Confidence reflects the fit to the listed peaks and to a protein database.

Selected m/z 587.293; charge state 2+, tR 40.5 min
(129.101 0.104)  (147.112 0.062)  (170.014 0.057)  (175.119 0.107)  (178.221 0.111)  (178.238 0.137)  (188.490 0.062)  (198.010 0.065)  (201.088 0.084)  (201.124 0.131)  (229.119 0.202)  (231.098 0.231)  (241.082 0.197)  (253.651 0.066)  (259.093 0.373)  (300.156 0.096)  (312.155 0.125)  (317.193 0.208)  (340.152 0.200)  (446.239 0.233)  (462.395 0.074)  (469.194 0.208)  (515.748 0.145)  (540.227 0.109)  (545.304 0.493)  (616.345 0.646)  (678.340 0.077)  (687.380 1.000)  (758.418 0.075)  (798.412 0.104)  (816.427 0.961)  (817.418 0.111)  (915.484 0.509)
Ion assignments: y1 = 175.119; y3 = 317.193; y4 = 446.239; y5 = 545.304; y6 = 616.345; y7 = 687.380; y8 = 816.427; y9 = 915.484; b2 = 259.093; y6-NH3²⁺ = 300.156; y8-H2O = 798.412; b2-H2O = 241.082; b3-H2O = 340.152; b4-H2O = 469.194; b5-H2O = 540.227; a2 = 231.098; internal EA = 201.088; internal EV-CO = 201.124; internal EV = 229.119
Candidate peptides:
1. EEVEAAVEAAR | high
Modified residues: none
Explained intensity: 83%
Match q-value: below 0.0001
Neutral mass: 1172.571 Da
Residues the ladder does not order: none

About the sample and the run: Protein cleavage by trypsin. Instrument used: Orbitrap Fusion Lumos. Fragmentation used: HCD.